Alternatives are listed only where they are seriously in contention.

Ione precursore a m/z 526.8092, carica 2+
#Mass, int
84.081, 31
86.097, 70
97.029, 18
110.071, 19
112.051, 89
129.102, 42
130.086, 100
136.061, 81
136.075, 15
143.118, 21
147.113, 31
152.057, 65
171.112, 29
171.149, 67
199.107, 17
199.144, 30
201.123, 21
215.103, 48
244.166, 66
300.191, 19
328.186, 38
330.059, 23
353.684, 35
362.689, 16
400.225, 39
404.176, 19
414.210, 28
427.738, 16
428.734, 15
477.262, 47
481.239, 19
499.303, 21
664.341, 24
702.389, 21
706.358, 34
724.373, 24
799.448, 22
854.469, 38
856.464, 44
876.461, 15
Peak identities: 147.113: y(1) +K | 854.469: y(7) | 427.738: y(7)^2 | 199.144: b(2) +VV | 328.186: b(3) +E | 129.102: y(1)-18 | 130.086: y(1)-17 | 201.123: y(2)-17 | 171.149: a(2) | 300.191: a(3) | 84.081: K-17 immonium | 86.097: L/I immonium | 110.071: H immonium
Best candidate: VVEHLEKAK (more likely than not)
Observed mass: 1051.604 Da
Likely interfering peptide: TPGPGAQSALR (2+), giving 199.107: b(2) | 481.239: b(6) | 702.389: y(7) | 799.448: y(8) | 856.464: y(9)

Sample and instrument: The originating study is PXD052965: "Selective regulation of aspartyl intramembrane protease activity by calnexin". Species of origin: Mus musculus. Experimental condition: material: testis; treatment: immunoprecipitation with anti-SPPL2c beads; extract: 0.5% DDM lysate, on-bead tryptic digest. Digestion of the proteins employed trypsin. Measurements were performed with Q Exactive HF as the instrument.